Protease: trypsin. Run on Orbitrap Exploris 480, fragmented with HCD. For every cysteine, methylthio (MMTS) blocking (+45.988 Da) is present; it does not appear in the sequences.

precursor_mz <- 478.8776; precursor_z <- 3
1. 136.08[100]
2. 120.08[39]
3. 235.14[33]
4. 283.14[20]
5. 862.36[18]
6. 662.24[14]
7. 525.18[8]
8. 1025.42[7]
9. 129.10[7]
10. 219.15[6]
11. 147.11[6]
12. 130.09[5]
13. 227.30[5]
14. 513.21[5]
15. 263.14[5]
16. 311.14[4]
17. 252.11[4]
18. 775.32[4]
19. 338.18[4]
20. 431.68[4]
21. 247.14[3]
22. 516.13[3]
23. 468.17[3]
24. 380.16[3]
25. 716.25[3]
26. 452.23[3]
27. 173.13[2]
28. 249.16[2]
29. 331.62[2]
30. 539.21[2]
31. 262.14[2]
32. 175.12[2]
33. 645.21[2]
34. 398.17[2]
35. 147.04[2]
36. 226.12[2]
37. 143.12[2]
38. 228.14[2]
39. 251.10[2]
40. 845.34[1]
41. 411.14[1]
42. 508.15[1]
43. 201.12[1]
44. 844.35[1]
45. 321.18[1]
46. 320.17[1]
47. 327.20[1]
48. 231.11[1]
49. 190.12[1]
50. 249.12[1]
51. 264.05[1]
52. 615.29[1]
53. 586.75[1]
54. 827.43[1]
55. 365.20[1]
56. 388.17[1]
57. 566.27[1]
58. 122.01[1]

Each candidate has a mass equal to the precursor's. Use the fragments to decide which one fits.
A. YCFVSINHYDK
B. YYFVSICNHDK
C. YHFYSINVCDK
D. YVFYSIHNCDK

D

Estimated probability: 99%
Fragment annotation: 120.08 is imm F, 129.10 is y_1-H2O, 130.09 is y_1-NH3, 136.08 is imm Y, 147.11 is y_1, 173.13 is internal-SI-CO, 201.12 is internal-SI, 219.15 is internal-VF-CO, 235.14 is a_2, 247.14 is internal-VF, 251.10 is internal-YS, 252.11 is internal-HN, 262.14 is y_2, 263.14 is b_2, 264.05 is internal-NC, 283.14 is internal-FY-CO, 311.14 is internal-FY, 320.17 is internal-SIH-H2O, 331.62 is y_5^2, 338.18 is internal-SIH, 365.20 is internal-IHN, 380.16 is internal-FYS-H2O, 388.17 is y_6^2, 398.17 is internal-FYS, 411.14 is y_3, 431.68 is y_7^2, 452.23 is internal-SIHN, 508.15 is y_4-NH3, 513.21 is y_8^2, 516.13 is internal-HNCD, 525.18 is y_4, 586.75 is y_9^2, 645.21 is y_5-NH3, 662.24 is y_5, 775.32 is y_6, 844.35 is y_7-H2O, 862.36 is y_7, 1025.42 is y_8